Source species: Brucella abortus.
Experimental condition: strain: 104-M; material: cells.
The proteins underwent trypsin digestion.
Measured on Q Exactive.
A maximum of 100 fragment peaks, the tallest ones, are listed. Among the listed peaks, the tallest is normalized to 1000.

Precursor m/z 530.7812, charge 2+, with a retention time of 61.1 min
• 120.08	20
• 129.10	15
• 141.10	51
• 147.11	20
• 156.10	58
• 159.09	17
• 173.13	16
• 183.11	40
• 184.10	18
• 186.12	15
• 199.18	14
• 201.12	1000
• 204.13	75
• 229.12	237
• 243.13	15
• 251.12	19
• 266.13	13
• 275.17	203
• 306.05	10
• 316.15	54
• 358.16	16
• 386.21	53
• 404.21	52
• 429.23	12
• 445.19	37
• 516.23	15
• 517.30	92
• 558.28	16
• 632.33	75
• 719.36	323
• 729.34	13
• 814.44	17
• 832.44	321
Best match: DILSDLEAGK (confidence 99%)
Modifications: none; Error: +2.9 ppm; Matched intensity: 89%; Bonds covered: 8 of 9; Protein match: ATP12 ATPase (BruAb1_1008, Q57DC6); Taxon: Brucella abortus; Observed mass: 1059.548 Da
Marked peaks: 129.10 is y1-H2O, 147.11 is y1, 186.12 is y2-H2O, 201.12 is a2, 204.13 is y2, 229.12 is b2, 243.13 is int(LE), 275.17 is y3, 316.15 is int(LSD), 358.16 is int(DLE), 386.21 is y4-H2O, 404.21 is y4, 429.23 is b4, 445.19 is int(SDLE), 517.30 is y5, 632.33 is y6, 719.36 is y7, 814.44 is y8-H2O, 832.44 is y8